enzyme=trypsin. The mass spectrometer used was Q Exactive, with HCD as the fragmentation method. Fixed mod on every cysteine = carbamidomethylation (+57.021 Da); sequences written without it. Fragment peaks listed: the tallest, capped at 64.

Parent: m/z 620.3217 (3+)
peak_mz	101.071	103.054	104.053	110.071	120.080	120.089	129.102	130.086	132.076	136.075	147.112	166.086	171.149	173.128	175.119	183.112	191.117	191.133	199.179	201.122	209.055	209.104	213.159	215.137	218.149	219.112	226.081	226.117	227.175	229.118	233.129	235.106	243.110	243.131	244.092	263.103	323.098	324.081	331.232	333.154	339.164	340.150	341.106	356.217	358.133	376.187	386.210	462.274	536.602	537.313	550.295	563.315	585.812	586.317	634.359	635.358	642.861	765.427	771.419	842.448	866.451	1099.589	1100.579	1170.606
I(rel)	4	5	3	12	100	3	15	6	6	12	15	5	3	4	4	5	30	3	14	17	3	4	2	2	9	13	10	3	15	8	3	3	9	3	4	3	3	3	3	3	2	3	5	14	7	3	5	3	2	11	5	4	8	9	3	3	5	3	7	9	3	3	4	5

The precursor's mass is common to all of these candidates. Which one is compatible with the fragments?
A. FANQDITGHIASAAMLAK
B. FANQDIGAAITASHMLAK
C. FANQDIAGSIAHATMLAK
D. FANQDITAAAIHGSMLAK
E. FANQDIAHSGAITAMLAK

C, that is, FANQDIAGSIAHATMLAK.

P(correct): 99%
What each peak is:
immonium F: 120.080
a2: 191.117
y2-NH3: 201.122
y1-H2O: 129.102
y1: 147.112
b2: 219.112
immonium H: 110.071
internal NQ: 243.110
y12^2+ 13C: 586.317
y8: 842.448
y2: 218.149
internal DI: 229.118
y12^2+: 585.812
y7: 771.419
internal NQD: 358.133
y1-NH3: 130.086
y11^2+: 550.295
y7^2+: 386.210
y5: 563.315
internal QD: 244.092
immonium Q: 101.071
internal AH: 209.104
y3: 331.232
immonium M: 104.053
b3: 333.154
y4: 462.274
y11: 1099.589
y6: 634.359